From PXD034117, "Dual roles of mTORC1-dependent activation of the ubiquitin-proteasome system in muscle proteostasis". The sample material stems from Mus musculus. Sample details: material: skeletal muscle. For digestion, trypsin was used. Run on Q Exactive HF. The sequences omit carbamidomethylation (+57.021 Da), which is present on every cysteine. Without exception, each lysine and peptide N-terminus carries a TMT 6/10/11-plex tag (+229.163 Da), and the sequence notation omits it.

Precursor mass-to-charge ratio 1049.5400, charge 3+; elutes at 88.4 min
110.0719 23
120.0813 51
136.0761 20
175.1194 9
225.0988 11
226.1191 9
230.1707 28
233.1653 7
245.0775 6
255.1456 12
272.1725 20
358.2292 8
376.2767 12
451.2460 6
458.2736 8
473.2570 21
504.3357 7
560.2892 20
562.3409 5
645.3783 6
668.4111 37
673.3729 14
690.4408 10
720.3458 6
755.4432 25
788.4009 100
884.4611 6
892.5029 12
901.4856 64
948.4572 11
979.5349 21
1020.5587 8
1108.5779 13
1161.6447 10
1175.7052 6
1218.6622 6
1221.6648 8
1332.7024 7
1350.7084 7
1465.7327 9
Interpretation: QDSIDLFLGNYSVDELESHSPLSVPR
Assignment confidence: very high
Modified residues: only the fixed ones | Chemical formula: C136[13C]4H217N34[15N]O47 | Precursor mass error: +6.7 ppm | Backbone bonds with an ion: 20 of 25 | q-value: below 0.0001 | Source protein: Phosphatidylinositol-3-phosphatase SAC1 (Sacm1l, Q9EP69) | Observed mass: 3145.598 Da | Order not shown by the fragments: F7-L8, Y11-V13, P21-L22, S23-V24
Peak labels: 788.4009 b5+, 901.4856 b6+, 120.0813 immonium F, 668.4111 y6+, 230.1707 tag ion, 755.4432 y7+, 110.0719 immonium H, 473.2570 b2+, 979.5349 y9+, 272.1725 y2+, 560.2892 b3+, 136.0761 immonium Y, 673.3729 b4+, 1108.5779 y10+, 892.5029 y8+, 255.1456 y2-NH3+, 225.0988 internal-SH, 1161.6447 b8+, 175.1194 y1+, 1465.7327 y13+, 358.2292 b1+, 1221.6648 y11+, 458.2736 y4+, 1350.7084 y12+, 1332.7024 b10+, 884.4611 b6-NH3+, 1218.6622 b9+, 645.3783 a4+, 245.0775 internal-DE